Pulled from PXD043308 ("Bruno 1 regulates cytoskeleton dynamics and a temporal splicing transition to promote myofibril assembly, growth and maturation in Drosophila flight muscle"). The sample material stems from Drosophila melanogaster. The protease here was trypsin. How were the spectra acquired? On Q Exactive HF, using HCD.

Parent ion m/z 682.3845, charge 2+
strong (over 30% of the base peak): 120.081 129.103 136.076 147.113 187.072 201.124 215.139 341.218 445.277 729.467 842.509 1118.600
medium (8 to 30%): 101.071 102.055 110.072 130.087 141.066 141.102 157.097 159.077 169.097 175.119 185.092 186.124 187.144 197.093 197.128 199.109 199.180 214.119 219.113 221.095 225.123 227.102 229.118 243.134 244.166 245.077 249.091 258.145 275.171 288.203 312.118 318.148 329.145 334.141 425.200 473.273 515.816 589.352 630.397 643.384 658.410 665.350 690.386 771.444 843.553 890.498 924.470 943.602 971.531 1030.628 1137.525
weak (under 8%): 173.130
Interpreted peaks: y(1) +K 147.113, y(2) +Q 275.171, y(4) +GI 445.277, y(5) +K[+57.0215] 630.397, y(6) +V 729.467, y(8) +TI 943.602, y(9) +S 1030.628, y(9)(2+) 515.816, y(10)(2+) +F 589.352, b(2) +GE 187.072, b(3) +F 334.141, y(1)-H2O 129.103, y(1)-NH3 130.087, y(2)-NH3 258.145, a(2) 159.077, Q immonium 101.071, E immonium 102.055, F immonium 120.081
Assignment: GEFSTIVK[+57.0215]GIQK
Estimated confidence: moderate
Observed mass: 1362.754 Da